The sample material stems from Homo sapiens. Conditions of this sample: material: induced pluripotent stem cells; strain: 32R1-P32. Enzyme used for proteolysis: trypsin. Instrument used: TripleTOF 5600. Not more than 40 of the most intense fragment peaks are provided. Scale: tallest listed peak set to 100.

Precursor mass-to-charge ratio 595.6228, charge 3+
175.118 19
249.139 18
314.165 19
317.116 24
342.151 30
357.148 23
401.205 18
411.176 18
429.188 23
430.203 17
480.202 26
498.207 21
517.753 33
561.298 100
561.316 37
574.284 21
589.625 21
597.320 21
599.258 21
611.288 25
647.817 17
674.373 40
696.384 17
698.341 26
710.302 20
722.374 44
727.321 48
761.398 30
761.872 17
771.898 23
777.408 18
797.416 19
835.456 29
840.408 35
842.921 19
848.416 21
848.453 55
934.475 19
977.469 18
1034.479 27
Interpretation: QNFTFLGHIQTC(+57.02)YR (0.99)
PTMs: carbamidomethylation on C12
Elemental formula: C80H117N23O22S
Theoretical neutral mass: 1783.8464 Da
Share of listed intensity explained: 33%
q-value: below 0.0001
Protein: Midasin (MDN1, Q9NU22)
Residues: 744-757
Protein's organism: Homo sapiens
Peak labels:
y1 +R	175.118
y3 +C(+57.02)Y	498.207
y4 +T	599.258
y5 +Q	727.321
y6 +I	840.408
y7 +H	977.469
y8 +G	1034.479
y8²⁺	517.753
y9²⁺ +L	574.284
y10²⁺ +F	647.817
y11²⁺ +T	698.341
y3-H2O	480.202
y5-NH3	710.302
parent-H2O³⁺	589.625